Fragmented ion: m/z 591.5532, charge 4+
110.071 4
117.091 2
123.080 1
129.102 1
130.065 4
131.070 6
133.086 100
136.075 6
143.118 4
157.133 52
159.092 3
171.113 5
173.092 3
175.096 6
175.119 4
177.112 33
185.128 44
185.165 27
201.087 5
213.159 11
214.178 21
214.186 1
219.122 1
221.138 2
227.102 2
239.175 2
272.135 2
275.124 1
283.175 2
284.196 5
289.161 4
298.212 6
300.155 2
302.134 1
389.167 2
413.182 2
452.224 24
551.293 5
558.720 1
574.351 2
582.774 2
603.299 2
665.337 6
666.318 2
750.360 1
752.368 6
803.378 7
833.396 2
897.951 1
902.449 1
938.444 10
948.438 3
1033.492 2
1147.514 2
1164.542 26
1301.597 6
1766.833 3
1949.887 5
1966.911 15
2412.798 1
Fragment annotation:
| m/z | ion |
|---|---|
| 175.12 | y1 |
| 289.16 | y2 |
| 452.22 | y3 |
| 551.29 | y4 |
| 665.34 | y5 |
| 752.37 | y6 |
| 938.44 | y7 |
| 1164.54 | y9 |
| 582.77 | y9^2+ |
| 1301.60 | y10 |
| 833.40 | y13^2+ |
| 1766.83 | y14 |
| 948.44 | y15^2+ |
| 1966.91 | y16 |
| 1033.49 | y17^2+ |
| 185.13 | b2 |
| 298.21 | b3 |
| 272.14 | y2-17 |
| 1147.51 | y9-17 |
| 1949.89 | y16-17 |
| 897.95 | b16-18^2+ |
| 157.13 | a2 |
| 143.12 | internal VA-28 |
| 171.11 | internal VA |
| 173.09 | internal AE-28 |
| 185.17 | internal LV-28 |
| 201.09 | internal AE |
| 213.16 | internal LV |
| 227.10 | internal PE |
| 275.12 | internal HH |
| 284.20 | internal ALV |
| 300.16 | internal VAE |
| 302.13 | internal AET |
| 389.17 | internal NHH |
| 413.18 | internal PEW |
| 110.07 | H immonium |
| 136.08 | Y immonium |
| 159.09 | W immonium |
Likeliest peptide: LALVAETLNHHPEWSNVYNR
Confidence in the match: confident
PTMs: none | Elemental formula: C106H159N31O31 | Theoretical neutral mass: 2362.1818 Da | Intensity explained: 61% | Bond coverage: 15 of 19 | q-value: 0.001 | Taxon: Synechocystis sp.

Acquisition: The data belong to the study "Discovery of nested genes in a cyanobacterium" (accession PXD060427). The specimen is from Synechocystis sp. PCC 6803. Conditions of this sample: strain: PCC 6803; material: cells; genotype: wild type with plasmid pVZ322S expressing Slr1079-3xFLAG; treatment: bait: Slr1079-3xFLAG; time: 24 h after rhamnose induction; medium: CD medium (high-density cultivation); extract: anti-FLAG co-immunoprecipitation eluate. Protease for the digest: trypsin. MS used: Q Exactive HF. Fragments with a clear isotope pattern were recalculated as singly charged ions.